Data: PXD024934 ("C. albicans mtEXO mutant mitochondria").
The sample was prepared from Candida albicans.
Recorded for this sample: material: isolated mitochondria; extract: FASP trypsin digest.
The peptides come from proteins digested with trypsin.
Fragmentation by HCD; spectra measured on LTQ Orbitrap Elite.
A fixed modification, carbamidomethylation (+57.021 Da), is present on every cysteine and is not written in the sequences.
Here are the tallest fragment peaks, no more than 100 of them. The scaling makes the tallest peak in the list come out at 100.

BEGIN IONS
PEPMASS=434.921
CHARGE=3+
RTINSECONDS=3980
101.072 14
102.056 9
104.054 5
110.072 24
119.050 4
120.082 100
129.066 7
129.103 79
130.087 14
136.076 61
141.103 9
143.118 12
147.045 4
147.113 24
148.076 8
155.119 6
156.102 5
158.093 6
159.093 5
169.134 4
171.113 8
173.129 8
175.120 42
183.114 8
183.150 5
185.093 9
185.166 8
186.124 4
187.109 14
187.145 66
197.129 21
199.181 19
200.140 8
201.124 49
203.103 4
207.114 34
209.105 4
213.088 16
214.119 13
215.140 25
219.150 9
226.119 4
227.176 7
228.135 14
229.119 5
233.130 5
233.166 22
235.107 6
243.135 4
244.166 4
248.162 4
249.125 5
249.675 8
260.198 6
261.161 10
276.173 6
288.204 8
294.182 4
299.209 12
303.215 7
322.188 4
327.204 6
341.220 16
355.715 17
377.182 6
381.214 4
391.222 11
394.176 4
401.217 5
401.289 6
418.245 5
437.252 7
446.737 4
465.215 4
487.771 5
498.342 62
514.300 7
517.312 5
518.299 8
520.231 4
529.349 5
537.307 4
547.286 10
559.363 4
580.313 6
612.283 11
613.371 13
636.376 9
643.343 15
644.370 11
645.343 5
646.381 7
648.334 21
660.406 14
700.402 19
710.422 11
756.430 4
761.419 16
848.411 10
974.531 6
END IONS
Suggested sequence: TLLGGVITEDRK isolated at M+1
Conf.: 0.90
Alternatives: n/a
Modifications: none | Calculated monoisotopic mass: 1300.7351 Da | Observed mass: 1301.741 Da (M+1 peak) | Residues the ladder does not order: T1-L2, G4-V6
Annotation: 129.103 y1-H2O | 187.145 a2 | 215.140 b2 | 147.113 y1 | 648.334 y5 | 197.129 b2-H2O | 761.419 y6 | 130.087 y1-NH3 | 547.286 y4 | 102.056 Imm-E | 303.215 y2 | 974.531 y9 | 401.217 y3-NH3 | 487.771 y9++ | 418.245 y3 | 381.214 y6++